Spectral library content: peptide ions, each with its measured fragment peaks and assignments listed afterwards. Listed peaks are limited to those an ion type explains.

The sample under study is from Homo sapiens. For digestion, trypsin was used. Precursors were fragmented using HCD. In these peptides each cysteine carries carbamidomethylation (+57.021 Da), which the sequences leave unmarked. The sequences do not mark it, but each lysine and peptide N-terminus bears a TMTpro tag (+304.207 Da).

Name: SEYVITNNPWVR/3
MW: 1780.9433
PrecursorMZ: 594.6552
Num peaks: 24
136.075 65 immonium Y
159.091 7 immonium W
175.119 41 y1
216.097 8 internal TN
256.144 6 internal PW-CO
274.188 7 y2
284.139 11 internal PW
305.215 13 intact tag
392.248 8 b1
460.266 5 y3
493.294 9 a2
521.289 64 b2
540.292 10 y4-NH3
557.318 34 y4
656.357 24 a3
671.360 11 y5
684.352 100 b3
755.426 13 a4
783.421 54 b4
785.406 23 y6
869.423 5 y7-NH3
886.451 33 y7
896.509 6 b5
999.530 13 y8
Reliability: 0.99

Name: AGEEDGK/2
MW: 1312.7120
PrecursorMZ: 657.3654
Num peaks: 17
305.216 32 intact tag
348.258 23 a1
376.253 45 b1
433.274 10 b2
451.322 18 y1
508.343 100 y2
534.320 9 a3
562.317 30 b3
623.369 28 y3
648.356 5 precursor-H2O++
663.364 7 a4
691.359 28 b4
734.400 7 y4-H2O
752.412 23 y4
806.386 93 b5
863.407 11 b6
938.476 41 y6
Reliability: 0.99